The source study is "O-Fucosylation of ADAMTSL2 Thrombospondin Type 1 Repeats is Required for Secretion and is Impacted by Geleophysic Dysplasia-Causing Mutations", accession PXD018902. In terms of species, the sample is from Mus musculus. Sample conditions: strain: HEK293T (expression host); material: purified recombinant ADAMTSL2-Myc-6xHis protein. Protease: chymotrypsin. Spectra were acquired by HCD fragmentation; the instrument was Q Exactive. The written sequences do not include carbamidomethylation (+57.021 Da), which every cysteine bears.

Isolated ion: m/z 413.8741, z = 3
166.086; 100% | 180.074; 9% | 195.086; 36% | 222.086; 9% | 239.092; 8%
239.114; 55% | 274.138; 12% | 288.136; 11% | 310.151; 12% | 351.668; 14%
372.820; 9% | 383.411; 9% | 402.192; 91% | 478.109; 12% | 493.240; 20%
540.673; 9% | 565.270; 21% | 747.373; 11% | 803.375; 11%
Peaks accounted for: 166.09: y1+; 239.11: b2+; 288.14: b6++; 310.15: b3+; 402.19: b8++; 493.24: b10-H2O++; 803.38: b8+
Leading candidate: THAGAHLDLSAF (probable)
Formula: C55H82N16O17 | Mass error: -3.2 ppm | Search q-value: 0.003 | Measured neutral mass: 1238.600 Da